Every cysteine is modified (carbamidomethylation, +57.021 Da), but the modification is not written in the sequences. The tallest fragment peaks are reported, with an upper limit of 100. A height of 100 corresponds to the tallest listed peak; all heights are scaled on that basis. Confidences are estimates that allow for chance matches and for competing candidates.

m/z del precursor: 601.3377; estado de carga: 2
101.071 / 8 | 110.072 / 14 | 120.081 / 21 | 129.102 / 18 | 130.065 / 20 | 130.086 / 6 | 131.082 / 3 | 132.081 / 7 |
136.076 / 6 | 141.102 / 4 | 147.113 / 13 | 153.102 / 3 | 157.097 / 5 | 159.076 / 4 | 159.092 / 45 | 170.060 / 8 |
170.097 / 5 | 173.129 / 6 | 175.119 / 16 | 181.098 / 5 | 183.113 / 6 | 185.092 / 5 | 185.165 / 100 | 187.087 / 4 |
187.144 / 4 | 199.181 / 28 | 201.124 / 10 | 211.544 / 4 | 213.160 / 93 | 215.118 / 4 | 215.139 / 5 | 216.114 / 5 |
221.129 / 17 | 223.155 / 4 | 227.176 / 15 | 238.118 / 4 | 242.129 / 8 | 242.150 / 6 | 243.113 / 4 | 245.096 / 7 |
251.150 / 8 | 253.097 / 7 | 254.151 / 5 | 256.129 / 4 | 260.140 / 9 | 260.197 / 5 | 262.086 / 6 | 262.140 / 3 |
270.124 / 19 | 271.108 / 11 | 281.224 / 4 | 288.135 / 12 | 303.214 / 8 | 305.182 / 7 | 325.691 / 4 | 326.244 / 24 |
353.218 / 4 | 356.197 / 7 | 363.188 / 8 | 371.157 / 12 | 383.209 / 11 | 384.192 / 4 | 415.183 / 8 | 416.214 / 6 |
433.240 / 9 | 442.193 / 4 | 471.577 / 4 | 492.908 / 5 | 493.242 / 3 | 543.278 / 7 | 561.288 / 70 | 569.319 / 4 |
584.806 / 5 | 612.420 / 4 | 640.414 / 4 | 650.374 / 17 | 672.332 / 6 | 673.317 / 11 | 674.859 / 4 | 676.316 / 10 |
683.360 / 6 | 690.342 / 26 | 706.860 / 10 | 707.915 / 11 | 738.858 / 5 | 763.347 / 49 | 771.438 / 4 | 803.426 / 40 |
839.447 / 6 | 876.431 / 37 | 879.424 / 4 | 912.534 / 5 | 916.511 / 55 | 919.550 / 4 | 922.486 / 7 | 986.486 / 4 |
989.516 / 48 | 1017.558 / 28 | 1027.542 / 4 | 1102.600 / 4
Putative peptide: VLLISDPTTDK [99%]
PTMs: none
Calculated mass: 1200.6602 Da
Precursor error: +0.6 ppm
Bonds covered: 9 of 10
Source protein: Insulin-degrading enzyme (Ide, Q9JHR7)
Position in protein: 75-85
Species: Mus musculus
Peak labels:
129.102 → y1-H2O
130.086 → y1-NH3
147.113 → y1
185.165 → a2
213.160 → b2
262.140 → y2
326.244 → b3
363.188 → y3
415.183 → int DPTT
543.278 → y5-H2O
561.288 → y5
676.316 → y6
763.347 → y7
876.431 → y8
989.516 → y9
1102.600 → y10

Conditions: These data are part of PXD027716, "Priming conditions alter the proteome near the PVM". Species: Mus musculus. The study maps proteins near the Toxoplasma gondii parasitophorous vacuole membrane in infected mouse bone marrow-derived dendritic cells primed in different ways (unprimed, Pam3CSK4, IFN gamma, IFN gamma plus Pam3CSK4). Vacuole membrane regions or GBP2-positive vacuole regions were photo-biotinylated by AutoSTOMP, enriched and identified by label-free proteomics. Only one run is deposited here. Sample details: strain: T. gondii ME49 expressing GFP and luciferase; material: bone marrow-derived dendritic cells; treatment: Toxoplasma gondii infection; time: 2 h post-infection. The protein sample was treated with trypsin for digestion. Recorded with HCD fragmentation (instrument: Q Exactive HF).